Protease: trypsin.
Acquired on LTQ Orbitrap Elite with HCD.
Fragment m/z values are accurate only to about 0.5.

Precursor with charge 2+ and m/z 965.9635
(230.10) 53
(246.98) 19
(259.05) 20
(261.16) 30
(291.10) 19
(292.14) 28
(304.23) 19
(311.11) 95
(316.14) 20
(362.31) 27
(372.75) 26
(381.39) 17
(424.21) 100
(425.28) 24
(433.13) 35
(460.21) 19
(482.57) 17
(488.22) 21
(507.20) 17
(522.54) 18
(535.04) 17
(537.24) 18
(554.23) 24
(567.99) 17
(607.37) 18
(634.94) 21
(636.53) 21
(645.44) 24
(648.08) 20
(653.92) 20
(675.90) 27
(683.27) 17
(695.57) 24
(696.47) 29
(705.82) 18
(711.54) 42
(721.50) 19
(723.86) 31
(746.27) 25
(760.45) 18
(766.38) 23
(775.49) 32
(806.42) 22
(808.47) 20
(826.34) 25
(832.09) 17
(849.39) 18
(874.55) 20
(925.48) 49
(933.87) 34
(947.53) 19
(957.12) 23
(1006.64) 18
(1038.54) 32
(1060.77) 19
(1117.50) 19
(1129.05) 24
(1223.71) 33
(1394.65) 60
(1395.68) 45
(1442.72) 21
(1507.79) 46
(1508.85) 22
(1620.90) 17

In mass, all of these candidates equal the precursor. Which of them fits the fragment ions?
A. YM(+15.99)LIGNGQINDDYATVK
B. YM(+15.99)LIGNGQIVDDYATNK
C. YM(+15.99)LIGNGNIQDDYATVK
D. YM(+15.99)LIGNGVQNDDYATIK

Candidate B: YM(+15.99)LIGNGQIVDDYATNK. Matched fragment ions of the b and y series: 11 for A, 15 for B, 8 for C and 7 for D.

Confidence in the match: 0.99
Annotated peaks:
m/z 261.16: y(2)
m/z 311.11: b(2)
m/z 362.31: y(3)
m/z 424.21: b(3)
m/z 425.28: b(3)+i
m/z 433.13: y(4)
m/z 537.24: b(4)
m/z 711.54: y(6)
m/z 808.47: y(7)-H2O
m/z 826.34: y(7)
m/z 925.48: y(8)
m/z 957.12: prec-H2O^2
m/z 1006.64: b(9)
m/z 1038.54: y(9)
m/z 1223.71: y(11)
m/z 1394.65: y(13)
m/z 1395.68: y(13)+i
m/z 1507.79: y(14)
m/z 1508.85: y(14)+i
m/z 1620.90: y(15)